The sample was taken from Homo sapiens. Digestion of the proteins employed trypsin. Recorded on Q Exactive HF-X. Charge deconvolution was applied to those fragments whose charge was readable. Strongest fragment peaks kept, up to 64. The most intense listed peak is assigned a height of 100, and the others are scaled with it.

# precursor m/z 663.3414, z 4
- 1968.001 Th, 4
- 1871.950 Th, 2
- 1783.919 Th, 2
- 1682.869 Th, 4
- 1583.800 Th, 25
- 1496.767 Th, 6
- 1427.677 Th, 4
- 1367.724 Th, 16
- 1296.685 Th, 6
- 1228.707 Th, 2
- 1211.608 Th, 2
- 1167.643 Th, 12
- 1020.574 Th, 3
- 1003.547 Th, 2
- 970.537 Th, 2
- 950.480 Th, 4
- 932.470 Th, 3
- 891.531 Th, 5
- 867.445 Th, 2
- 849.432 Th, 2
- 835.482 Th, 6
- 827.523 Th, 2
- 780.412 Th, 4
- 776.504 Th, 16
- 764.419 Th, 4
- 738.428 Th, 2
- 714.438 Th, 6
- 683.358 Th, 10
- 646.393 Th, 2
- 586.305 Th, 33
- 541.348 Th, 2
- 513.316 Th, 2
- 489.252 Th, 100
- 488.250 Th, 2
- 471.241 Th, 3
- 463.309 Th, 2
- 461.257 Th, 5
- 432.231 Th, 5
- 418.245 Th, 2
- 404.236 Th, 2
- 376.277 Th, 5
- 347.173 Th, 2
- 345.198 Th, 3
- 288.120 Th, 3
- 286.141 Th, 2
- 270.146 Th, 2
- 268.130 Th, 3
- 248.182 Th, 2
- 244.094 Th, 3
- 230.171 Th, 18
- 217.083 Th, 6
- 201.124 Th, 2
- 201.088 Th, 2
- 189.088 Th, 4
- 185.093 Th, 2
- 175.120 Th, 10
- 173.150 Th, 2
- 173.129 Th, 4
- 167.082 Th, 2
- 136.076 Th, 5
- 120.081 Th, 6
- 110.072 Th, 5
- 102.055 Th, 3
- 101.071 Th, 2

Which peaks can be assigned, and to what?
489.252: b3 | 586.305: b4 | 1583.800: y11 | 230.171: intact tag | 776.504: y4 | 1367.724: y9 | 1167.643: y7 | 683.358: b5 | 175.120: y1 | 1296.685: y8 | 217.083: int. SE | 1496.767: y10 | 120.081: Imm-F | 461.257: a3 | 432.231: b2 | 891.531: y5 | 173.129: int. TV-CO | 950.480: b8-H2O | 780.412: b6 | 1682.869: y12 | 1968.001: y15 | 189.088: int. ST | 268.130: int. PST-H2O | 288.120: int. SEA | 345.198: b1 | 471.241: b3-H2O | 102.055: Imm-E | 1020.574: y6 | 201.124: int. TV | 201.088: int. EA | 646.393: y3-NH3 | 404.236: a2 | 1783.919: y13 | 849.432: b7-H2O | 286.141: int. PST | 167.082: int. PS-H2O | 867.445: b7 | 185.093: int. PS | 1003.547: y6-NH3

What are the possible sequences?
[+229.1629]-DSGPPPSTVSEAEFEDIMK[+229.1629]R
Match confidence: 99%

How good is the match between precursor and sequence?
Compared with the calculated m/z (663.3413), the error amounts to +0.1 ppm.

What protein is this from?
Cleavage and polyadenylation specificity factor subunit 7 (CPSF7, Q8N684), residues 324 to 343.